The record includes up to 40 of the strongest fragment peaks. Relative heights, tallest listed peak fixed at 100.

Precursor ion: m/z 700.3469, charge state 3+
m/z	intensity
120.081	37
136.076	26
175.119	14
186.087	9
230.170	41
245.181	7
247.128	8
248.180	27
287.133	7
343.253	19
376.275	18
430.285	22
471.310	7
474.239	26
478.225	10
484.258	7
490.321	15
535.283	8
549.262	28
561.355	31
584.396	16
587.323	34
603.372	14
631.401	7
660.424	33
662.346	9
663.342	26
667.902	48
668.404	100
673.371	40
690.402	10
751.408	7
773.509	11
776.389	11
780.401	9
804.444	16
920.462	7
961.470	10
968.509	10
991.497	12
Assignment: [TMT6plex]-M[Oxidation]LISN[Deamidated]DAFGQNIASSER (80%)
Measured neutral mass: 2098.019 Da
Explained peaks:
y1 175.119
y4 478.225
y5 549.262
y6 662.346
y7 776.389
y9 961.470
b3 603.372
b4 690.402
b6 920.462
b7 991.497
y2-NH3 287.133
imm. F 120.081
cleaved tag 230.170

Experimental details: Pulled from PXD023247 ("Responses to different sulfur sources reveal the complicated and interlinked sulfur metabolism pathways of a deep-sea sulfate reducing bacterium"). organism=Oceanidesulfovibrio marinus. Sample details: run type: fraction series; strain: CS1; material: cells. Proteins were cut into peptides with trypsin. Data were collected with HCD fragmentation on Q Exactive Plus.